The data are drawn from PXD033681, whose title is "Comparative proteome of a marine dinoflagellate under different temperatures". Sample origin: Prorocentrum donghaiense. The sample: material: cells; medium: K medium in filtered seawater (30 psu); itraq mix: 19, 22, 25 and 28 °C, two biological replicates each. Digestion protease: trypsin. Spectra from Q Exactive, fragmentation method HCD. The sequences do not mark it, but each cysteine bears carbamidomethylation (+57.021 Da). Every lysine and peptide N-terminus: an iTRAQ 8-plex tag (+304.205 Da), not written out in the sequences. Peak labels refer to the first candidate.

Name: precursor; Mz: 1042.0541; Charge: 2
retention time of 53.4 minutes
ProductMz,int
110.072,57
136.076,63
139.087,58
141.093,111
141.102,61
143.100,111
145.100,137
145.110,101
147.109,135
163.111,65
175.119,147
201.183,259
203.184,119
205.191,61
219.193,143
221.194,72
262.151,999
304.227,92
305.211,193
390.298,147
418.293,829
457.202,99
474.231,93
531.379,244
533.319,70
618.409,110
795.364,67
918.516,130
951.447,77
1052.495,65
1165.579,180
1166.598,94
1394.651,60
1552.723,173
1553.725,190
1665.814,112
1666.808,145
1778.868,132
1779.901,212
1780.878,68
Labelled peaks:
175.119: y1
262.151: y2
305.211: whole tag
390.298: a1
418.293: b1
457.202: y4-NH3
474.231: y4
531.379: b2
618.409: b3
795.364: y7
918.516: b6
951.447: y9
1052.495: y10
1165.579: y11
1394.651: y13
1552.723: y15
1553.725: y15 isotope
1665.814: y16
1666.808: y16 isotope
Likeliest peptide: LISANDLTGVSSFPDSR
Assignment confidence: very strong
Mods: only the fixed ones | Theoretical neutral mass: 2082.0900 Da | Explained intensity: 65% | Bonds covered: 11 of 16 | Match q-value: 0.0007 | Protein match: CRAL-TRIO domain-containing protein (PCOR1329_LOCUS52114, A0ABN9UVL2) | Location: 218-234